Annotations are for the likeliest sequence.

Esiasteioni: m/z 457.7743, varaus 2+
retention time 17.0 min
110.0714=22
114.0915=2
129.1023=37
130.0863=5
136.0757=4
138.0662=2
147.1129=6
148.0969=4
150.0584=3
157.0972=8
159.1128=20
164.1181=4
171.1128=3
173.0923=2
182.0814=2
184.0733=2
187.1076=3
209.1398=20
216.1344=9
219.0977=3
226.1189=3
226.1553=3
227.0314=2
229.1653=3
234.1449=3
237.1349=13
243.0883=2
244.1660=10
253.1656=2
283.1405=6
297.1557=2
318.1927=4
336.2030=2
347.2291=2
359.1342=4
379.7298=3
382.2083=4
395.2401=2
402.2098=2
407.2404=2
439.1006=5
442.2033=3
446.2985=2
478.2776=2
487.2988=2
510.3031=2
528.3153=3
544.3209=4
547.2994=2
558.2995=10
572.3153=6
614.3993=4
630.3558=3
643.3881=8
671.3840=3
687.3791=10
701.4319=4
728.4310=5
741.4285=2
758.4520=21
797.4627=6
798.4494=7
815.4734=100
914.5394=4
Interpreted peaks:
- 129.1023: a2+
- 130.0863: y1-NH3+
- 147.1129: y1+
- 157.0972: b2+
- 226.1553: y2-H2O+
- 244.1660: y2+
- 283.1405: b4-H2O+
- 379.7298: y7++
- 402.2098: int. GSTR
- 558.2995: b6+
- 614.3993: y5+
- 643.3881: a7+
- 671.3840: b7+
- 701.4319: y6+
- 741.4285: y7-NH3+
- 758.4520: y7+
- 797.4627: y8-H2O+
- 798.4494: y8-NH3+
- 815.4734: y8+
- 914.5394: precursor+
Ranking:
  VGGSTRIPK - 99%
Modifications: none
Monoisotopic mass: 913.5345 Da
Precursor error: -0.5 ppm
Intensity explained: 55%
Measured neutral mass: 913.534 Da
Stretches of unproven order: T5-R6

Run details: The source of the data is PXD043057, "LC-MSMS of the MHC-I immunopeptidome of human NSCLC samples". The material is from Homo sapiens. Enzyme field: none; sample not digested. Data acquired on orbitrap.